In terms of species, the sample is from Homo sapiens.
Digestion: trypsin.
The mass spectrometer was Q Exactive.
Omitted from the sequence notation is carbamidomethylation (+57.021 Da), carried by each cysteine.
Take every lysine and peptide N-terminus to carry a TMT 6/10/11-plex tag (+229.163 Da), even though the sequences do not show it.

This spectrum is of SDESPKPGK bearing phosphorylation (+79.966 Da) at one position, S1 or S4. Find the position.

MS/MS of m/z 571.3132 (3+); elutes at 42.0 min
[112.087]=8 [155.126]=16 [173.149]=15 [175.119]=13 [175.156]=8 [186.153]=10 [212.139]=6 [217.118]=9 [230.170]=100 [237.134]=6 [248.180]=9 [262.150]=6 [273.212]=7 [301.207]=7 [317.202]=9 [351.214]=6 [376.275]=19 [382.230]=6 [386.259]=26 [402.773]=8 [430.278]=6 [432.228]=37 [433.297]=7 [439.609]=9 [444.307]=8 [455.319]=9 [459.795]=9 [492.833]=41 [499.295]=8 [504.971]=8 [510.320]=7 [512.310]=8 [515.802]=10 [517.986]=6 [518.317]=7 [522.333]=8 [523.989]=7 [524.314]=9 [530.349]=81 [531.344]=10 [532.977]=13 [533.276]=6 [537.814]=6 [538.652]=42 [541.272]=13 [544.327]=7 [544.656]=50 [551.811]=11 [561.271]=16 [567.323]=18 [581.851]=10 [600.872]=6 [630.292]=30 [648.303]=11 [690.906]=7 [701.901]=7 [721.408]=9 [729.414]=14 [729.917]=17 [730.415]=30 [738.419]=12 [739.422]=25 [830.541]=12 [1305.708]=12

b1 at 317.202, b2 at 432.228 and b3 at 561.271: consistent with S4, not with S1. The modified residue is S4: SDES(+79.97)PKPGK.

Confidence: 0.99
Interpreted peaks: {"intact tag": 230.170, "b1": 317.202, "y1": 376.275, "b2": 432.228, "y2": 433.297, "y4^2": 444.307, "y5^2": 492.833, "y3": 530.349, "a3": 533.276, "precursor-H3PO4^3": 538.652, "b3": 561.271, "y6-H2O^2": 567.323, "b4-H3PO4": 630.292}